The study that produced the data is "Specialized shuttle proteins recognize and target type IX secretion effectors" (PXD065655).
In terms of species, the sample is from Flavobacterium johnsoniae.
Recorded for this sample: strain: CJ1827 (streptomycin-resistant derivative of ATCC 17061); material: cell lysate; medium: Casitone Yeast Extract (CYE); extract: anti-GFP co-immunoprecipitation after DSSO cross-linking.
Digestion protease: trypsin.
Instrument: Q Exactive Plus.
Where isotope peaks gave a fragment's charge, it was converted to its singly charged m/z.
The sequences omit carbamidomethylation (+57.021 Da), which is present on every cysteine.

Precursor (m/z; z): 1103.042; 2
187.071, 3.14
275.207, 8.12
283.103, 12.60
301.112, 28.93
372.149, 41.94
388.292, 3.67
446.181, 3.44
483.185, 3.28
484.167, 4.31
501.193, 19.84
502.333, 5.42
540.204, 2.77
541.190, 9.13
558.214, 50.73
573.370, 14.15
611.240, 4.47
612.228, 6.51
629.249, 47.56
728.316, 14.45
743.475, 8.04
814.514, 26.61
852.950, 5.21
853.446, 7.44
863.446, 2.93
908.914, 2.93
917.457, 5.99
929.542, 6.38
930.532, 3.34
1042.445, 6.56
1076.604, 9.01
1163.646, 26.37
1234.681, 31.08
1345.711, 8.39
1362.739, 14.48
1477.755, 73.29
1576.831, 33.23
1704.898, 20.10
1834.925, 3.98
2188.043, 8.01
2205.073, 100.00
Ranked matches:
1) (fo)-GTNAEGAVDQASFDAGIANIKK | fair
2) GT(fo)NAEGAVDQASFDAGIANIKK | speculative
Protein match: Tetratricopeptide repeat-containing protein (SAMN05444388_1117, A0A1M5T6F1)
Position in protein: 353-374
Matched peaks (best match):
m/z 187.071: b2
m/z 275.207: y2
m/z 283.103: b3-H2O
m/z 301.112: b3
m/z 372.149: b4
m/z 388.292: y3
m/z 483.185: b5-H2O
m/z 484.167: b5-NH3
m/z 501.193: b5
m/z 502.333: y4
m/z 540.204: b6-H2O
m/z 541.190: b6-NH3
m/z 558.214: b6
m/z 573.370: y5
m/z 611.240: b7-H2O
m/z 612.228: b7-NH3
m/z 629.249: b7
m/z 728.316: b8
m/z 743.475: y7
m/z 814.514: y8
m/z 852.950: y17++
m/z 853.446: y17++ 13C
m/z 917.457: y18++
m/z 929.542: y9
m/z 1042.445: b11
m/z 1076.604: y10
m/z 1163.646: y11
m/z 1234.681: y12
m/z 1345.711: y13-NH3
m/z 1362.739: y13
m/z 1477.755: y14
m/z 1576.831: y15
m/z 1704.898: y17
m/z 2205.073: precursor